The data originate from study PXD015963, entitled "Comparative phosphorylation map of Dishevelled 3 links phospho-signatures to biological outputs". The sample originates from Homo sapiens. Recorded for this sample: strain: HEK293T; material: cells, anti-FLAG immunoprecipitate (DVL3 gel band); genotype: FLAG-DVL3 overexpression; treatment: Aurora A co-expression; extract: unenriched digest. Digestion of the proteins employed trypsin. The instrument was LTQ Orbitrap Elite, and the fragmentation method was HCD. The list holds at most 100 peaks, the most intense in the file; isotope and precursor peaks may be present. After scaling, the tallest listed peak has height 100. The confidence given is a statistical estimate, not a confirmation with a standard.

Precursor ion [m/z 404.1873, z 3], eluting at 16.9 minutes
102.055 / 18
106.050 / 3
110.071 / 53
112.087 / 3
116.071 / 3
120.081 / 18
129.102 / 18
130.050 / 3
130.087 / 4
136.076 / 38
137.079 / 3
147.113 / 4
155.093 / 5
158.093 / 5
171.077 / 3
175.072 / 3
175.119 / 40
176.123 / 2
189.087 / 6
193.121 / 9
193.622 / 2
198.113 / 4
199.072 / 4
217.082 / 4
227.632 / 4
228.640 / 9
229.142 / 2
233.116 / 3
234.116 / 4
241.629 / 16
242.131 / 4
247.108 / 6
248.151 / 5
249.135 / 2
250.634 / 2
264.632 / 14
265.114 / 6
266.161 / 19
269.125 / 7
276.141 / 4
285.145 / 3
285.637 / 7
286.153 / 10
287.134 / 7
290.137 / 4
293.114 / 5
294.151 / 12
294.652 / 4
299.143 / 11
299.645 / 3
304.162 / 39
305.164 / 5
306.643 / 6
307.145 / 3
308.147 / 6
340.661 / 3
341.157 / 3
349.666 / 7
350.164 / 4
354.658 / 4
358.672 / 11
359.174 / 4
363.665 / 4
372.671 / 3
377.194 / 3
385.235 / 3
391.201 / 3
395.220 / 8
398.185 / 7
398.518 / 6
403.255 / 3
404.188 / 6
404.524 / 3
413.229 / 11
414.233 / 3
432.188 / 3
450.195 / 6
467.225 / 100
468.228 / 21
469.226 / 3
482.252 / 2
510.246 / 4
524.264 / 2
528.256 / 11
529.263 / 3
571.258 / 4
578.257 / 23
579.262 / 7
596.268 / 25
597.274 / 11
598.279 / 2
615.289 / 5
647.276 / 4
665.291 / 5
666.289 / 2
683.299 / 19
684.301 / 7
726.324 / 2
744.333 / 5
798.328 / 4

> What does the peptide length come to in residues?
A total of 9 residues.

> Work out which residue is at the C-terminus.
The residue is arginine (R).

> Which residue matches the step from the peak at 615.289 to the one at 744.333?
The observed gap, 129.044, agrees with the residue mass of glutamate (E), 129.043.

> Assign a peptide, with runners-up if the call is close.
HKFDSEYER, probability 99%

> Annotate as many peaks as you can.
175.119 y(1); 304.162 y(2); 467.225 y(3); 234.116 y(3)²⁺; 596.268 y(4); 683.299 y(5); 798.328 y(6); 266.161 b(2); 413.229 b(3); 528.256 b(4); 264.632 b(4)²⁺; 615.289 b(5); 308.147 b(5)²⁺; 744.333 b(6); 372.671 b(6)²⁺; 158.093 y(1)-NH3; 286.153 y(2)-H2O; 287.134 y(2)-NH3; 450.195 y(3)-NH3; 578.257 y(4)-H2O; 665.291 y(5)-H2O; 248.151 b(2)-H2O; 249.135 b(2)-NH3; 395.220 b(3)-H2O; 198.113 b(3)-H2O²⁺; 510.246 b(4)-H2O; 299.143 b(5)-H2O²⁺; 726.324 b(6)-H2O; 363.665 b(6)-H2O²⁺; 385.235 a(3); 398.185 precursor-H2O³⁺; 404.188 precursor³⁺; 189.087 int SE-CO; 199.072 int SE-H2O; 217.082 int SE; 293.114 int EY; 102.055 Imm-E; 110.071 Imm-H; 112.087 Imm-R-NH3; 120.081 Imm-F; 136.076 Imm-Y; 137.079 Imm-Y 13C; 176.123 y(1) 13C; 299.645 b(5)-H2O²⁺ 13C; 305.164 y(2) 13C; 398.518 precursor-H2O³⁺ 13C; 404.524 precursor³⁺ 13C; 414.233 b(3) 13C; 468.228 y(3) 13C; 529.263 b(4) 13C; 579.262 y(4)-H2O 13C; 597.274 y(4) 13C; 598.279 y(4) 13C2; 666.289 y(5)-H2O 13C; 684.301 y(5) 13C

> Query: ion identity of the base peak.
The peak at m/z 467.225 is y(3): the last 3 residues (YER), charge 1+.

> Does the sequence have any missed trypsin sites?
After K2; 1 in total.